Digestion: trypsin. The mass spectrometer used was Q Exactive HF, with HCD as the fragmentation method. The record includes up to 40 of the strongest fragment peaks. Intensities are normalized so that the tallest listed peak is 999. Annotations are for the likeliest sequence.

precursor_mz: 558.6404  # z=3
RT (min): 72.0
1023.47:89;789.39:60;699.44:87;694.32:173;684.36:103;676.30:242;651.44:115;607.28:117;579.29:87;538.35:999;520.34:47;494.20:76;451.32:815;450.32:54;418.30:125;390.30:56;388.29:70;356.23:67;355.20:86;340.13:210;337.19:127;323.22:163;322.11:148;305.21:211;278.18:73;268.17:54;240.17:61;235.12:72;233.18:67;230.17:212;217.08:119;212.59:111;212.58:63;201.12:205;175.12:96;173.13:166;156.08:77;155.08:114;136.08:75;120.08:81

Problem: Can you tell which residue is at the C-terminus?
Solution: Lysine, written K.

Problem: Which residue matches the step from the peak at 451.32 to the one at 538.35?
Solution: The observed gap, 87.03, agrees with the residue mass of serine (S), 87.03.

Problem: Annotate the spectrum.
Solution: 451.32 y(1) +K(+304.21), 538.35 y(2) +S, 651.44 y(3) +L, 340.13 b(3) +SDH, 494.20 b(5) +PG, 607.28 b(6) +I, 694.32 b(7) +S, 1023.47 b(10) +ITD, 520.34 y(2)-H2O, 322.11 b(3)-H2O, 676.30 b(7)-H2O, 789.39 b(8)-H2O, 579.29 a(6), 155.08 int PG, 173.13 int IS-CO, 201.12 int IS, 217.08 int TD, 235.12 int HP, 268.17 int PGI, 355.20 int PGIS, 305.21 intact tag

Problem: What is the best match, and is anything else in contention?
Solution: SDHPGISITDLSK(+304.21) - 99%

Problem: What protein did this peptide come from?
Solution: FACT complex subunit SSRP1 (Ssrp1, Q08943), residues 567 to 579.